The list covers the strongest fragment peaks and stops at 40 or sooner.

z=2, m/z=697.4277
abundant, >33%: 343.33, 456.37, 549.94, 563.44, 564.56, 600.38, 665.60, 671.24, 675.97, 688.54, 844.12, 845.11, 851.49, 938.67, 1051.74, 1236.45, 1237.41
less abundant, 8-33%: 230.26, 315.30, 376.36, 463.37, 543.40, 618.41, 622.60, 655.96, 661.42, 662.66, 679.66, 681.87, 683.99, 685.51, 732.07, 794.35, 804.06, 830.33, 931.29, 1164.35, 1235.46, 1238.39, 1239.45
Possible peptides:
  [TMT6plex]-LISGVMTSK[TMT6plex] (confidence 99%)
Mods: a TMT 6/10/11-plex tag on the N-terminus and a TMT 6/10/11-plex tag on K9
Formula: C56[13C]8H114N12[15N]2O17S
Error: -0.6 ppm
Share of listed intensity explained: 35%
Backbone bonds with an ion: 6 of 8
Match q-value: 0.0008
Precursor neutral mass: 1392.841 Da
Residues whose order the peaks leave open: V5-T7
Matched peaks: 376.36 [y1] | 463.37 [y2] | 851.49 [y6] | 938.67 [y7] | 1051.74 [y8] | 343.33 [b1] | 456.37 [b2] | 543.40 [b3] | 600.38 [b4] | 315.30 [a1] | 688.54 [p-H2O²⁺]

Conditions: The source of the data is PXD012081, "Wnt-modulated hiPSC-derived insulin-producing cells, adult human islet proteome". Sample source (organism): Homo sapiens. Enzyme used for proteolysis: trypsin. Fragment spectra were generated by CID and measured on Orbitrap Fusion. The fragment scans are low resolution (about ±0.5 m/z).